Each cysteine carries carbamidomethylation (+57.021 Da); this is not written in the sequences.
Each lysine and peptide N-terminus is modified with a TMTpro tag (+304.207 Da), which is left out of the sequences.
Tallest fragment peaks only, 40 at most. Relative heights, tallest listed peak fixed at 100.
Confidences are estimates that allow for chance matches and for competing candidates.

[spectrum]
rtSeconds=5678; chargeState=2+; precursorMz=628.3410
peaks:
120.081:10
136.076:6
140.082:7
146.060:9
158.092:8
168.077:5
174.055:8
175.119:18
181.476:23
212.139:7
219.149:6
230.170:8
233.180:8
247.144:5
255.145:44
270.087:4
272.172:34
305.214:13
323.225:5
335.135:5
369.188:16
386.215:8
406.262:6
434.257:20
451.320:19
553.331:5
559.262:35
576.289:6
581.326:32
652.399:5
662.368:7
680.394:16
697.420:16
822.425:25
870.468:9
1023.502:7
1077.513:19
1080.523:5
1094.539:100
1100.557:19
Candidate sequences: {"EFVW[+3.9949]NPR": "90%"}
Mods: oxidation to kynurenine on W4
Elemental formula: C52[13C]7H87N13[15N]2O15
Matched intensity: 53%
Backbone bonds with an ion: 6 of 6
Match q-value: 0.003
Neutral mass: 1254.667 Da
Residues the ladder does not order: none
Ions assigned: {"y1": 175.119, "y2": 272.172, "y3": 386.215, "y4": 576.289, "y6": 822.425, "b1": 434.257, "b2": 581.326, "b3": 680.394, "b4": 870.468, "y1-17": 158.092, "y2-17": 255.145, "y3-17": 369.188, "y4-17": 559.262, "a1": 406.262, "a2": 553.331, "a3": 652.399, "internal FV-28": 219.149, "internal FV": 247.144, "imm. F": 120.081, "whole tag": 305.214}

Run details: Species in the dataset: Homo sapiens and Mus musculus. Experimental condition: run type: fraction series; material: hippocampus; tmt channels: wild type and Crbn knockout mice (4 each); fraction: 14. Peptides were generated by digestion with trypsin. The instrument was Orbitrap Eclipse, and the fragmentation method was HCD.